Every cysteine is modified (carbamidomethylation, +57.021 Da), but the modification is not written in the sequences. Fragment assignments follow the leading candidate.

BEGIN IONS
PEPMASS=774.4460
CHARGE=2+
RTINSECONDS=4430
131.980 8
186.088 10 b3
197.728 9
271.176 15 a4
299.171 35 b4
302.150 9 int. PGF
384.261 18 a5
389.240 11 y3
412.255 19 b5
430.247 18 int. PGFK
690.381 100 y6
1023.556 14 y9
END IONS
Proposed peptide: AGGLLIYGIPGFKLE (90%)
Mods: none; Chemical formula: C75H118N16O19; Calculated monoisotopic mass: 1546.8759 Da; Mass error: +1.0 ppm; Matched intensity: 93%; Backbone bonds with an ion: 6 of 14; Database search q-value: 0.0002; Protein: Glutamate synthase (NADPH) small chain GltD (gltD, A0A0H3CCY2); Species: Caulobacter vibrioides; Residues the ladder does not order: A1-G3, Y7-I9, P10-F12, K13-E15

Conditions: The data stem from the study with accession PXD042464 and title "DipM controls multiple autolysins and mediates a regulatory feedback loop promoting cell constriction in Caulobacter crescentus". This one is from Caulobacter vibrioides. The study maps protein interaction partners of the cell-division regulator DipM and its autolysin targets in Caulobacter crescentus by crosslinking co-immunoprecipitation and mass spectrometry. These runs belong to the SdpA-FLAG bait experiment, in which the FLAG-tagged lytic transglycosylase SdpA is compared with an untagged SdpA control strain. Experimental condition: strain: NA1000 derivative; material: cells; extract: anti-FLAG co-immunoprecipitation after formaldehyde crosslinking. Digested with trypsin. Fragmentation: HCD; instrument: Q Exactive Plus.